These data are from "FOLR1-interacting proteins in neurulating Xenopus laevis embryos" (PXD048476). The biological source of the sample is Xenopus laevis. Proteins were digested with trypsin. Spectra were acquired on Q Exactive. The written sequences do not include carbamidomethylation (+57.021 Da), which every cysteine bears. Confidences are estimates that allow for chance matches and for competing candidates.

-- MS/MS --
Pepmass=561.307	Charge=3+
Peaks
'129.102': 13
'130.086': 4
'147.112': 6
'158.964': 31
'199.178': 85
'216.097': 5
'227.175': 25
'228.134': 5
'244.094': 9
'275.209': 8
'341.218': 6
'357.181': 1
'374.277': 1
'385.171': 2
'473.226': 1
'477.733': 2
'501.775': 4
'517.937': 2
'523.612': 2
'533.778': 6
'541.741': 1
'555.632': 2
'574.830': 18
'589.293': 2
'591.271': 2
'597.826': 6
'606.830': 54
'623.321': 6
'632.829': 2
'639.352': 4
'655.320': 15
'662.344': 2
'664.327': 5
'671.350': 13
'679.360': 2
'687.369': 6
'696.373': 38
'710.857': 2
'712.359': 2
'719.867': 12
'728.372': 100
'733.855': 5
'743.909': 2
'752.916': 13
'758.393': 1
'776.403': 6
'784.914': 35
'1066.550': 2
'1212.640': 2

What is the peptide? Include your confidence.
LLNEPAERHTM[Oxidation]VKK [confident]

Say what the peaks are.
728.372 [y12++] | 199.178 [a2] | 606.830 [y10++] | 696.373 [y12-CH4SO++] | 784.914 [y13++] | 227.175 [b2] | 574.830 [y10-CH4SO++] | 671.350 [y11++] | 129.102 [y1-H2O] | 752.916 [y13-CH4SO++] | 244.094 [NE internal] | 275.209 [y2] | 341.218 [b3] | 147.112 [y1] | 597.826 [y10-H2O++] | 776.403 [y13-NH3++] | 216.097 [NE-CO internal] | 228.134 [LN internal] | 639.352 [y11-CH4SO++] | 130.086 [y1-NH3] | 1212.640 [y10] | 662.344 [y11-H2O++] | 555.632 [precursor-NH3+++] | 523.612 [y13+++] | 374.277 [y3]